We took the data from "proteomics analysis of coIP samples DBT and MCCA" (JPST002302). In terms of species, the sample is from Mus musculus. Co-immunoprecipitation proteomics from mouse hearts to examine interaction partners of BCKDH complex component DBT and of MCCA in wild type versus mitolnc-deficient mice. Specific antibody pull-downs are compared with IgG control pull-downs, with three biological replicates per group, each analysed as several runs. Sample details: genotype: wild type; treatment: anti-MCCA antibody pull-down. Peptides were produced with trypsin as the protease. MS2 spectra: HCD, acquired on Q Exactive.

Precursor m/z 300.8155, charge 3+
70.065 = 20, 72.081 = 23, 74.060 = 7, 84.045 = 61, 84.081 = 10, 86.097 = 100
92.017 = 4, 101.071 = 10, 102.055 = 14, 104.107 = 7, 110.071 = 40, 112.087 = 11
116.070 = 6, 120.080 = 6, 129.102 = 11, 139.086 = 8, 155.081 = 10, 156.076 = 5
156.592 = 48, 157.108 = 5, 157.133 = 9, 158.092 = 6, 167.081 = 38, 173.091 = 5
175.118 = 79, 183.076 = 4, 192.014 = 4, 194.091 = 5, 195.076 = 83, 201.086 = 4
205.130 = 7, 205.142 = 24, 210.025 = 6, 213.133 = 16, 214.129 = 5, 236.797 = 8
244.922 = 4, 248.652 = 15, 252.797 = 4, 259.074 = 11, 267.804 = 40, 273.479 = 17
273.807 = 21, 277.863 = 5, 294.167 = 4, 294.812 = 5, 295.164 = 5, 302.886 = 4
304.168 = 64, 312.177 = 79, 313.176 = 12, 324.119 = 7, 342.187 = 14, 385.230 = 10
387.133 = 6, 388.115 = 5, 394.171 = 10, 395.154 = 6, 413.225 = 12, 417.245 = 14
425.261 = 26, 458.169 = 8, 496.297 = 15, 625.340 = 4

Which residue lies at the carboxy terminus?
Arginine (R)

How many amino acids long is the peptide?
Residue count: 7.

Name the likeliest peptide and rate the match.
{"QM[Oxidation]EALHR": 0.99}

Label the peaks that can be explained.
86.10 imm L/I, 312.18 y2+, 175.12 y1+, 304.17 y5-H2O++, 84.05 imm E-H2O, 156.59 y2++, 110.07 imm H, 425.26 y3+, 213.13 y3++, 248.65 y4++, 496.30 y4+, 102.06 imm E, 313.18 y5++, 259.07 b2-NH3+, 112.09 imm R-NH3, 101.07 a1+, 458.17 b4-H2O+, 158.09 y1-NH3+, 387.13 b3-H2O+, 173.09 int EA-CO, 157.11 y1-H2O+, 388.12 b3-NH3+, 294.81 p-H2O+++, 294.17 y2-H2O+, 625.34 y5+, 201.09 int EA, 183.08 int EA-H2O

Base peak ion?
The annotation at m/z 86.097 is imm L/I, which stands for the immonium ion of leucine or isoleucine.

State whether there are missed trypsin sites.
None were missed.